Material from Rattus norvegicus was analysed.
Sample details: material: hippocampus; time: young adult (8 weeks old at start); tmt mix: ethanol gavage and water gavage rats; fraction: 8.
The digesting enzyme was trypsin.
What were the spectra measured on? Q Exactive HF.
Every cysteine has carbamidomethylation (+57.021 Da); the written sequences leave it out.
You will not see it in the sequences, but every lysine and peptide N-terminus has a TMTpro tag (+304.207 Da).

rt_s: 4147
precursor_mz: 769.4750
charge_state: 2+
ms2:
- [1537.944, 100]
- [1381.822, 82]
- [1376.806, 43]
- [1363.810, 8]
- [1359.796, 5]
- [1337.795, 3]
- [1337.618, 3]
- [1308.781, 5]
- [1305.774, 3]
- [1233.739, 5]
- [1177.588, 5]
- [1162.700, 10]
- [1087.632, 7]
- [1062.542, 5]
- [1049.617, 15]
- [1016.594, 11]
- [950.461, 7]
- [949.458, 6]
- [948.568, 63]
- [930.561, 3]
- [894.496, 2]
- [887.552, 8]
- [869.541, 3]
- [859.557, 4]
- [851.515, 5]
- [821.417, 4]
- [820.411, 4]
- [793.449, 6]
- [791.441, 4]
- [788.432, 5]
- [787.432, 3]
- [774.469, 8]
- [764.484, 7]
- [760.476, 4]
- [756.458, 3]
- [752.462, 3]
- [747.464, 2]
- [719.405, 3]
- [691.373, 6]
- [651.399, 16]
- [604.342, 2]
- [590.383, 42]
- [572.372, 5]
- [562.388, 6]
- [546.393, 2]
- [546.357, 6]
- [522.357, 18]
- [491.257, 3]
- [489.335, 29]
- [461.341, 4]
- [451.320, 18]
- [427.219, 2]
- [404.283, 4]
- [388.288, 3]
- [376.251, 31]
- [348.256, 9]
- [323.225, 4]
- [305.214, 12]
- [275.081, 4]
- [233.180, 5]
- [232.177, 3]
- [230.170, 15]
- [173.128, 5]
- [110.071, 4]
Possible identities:
1) ALTPSIEAK (99%)
Elemental formula: C57[13C]14H122N12[15N]4O20
Bonds covered: 8 of 8
Observed mass: 1536.935 Da
Residues whose order the peaks leave open: none
Marked peaks:
whole tag 305.214
a1 348.256
b1 376.251
internal PSIE 427.219
y1 451.320
a2 461.341
b2 489.335
y2 522.357
a3 562.388
b3-H2O 572.372
b3 590.383
y3 651.399
y4-NH3 747.464
b5-H2O 756.458
parent-H2O 2+ 760.476
y4 764.484
b5 774.469
y5 851.515
a6 859.557
b6-H2O 869.541
b6 887.552
y6-H2O 930.561
y6 948.568
b7 1016.594
y7 1049.617
b8 1087.632
y8 1162.700
parent 1537.944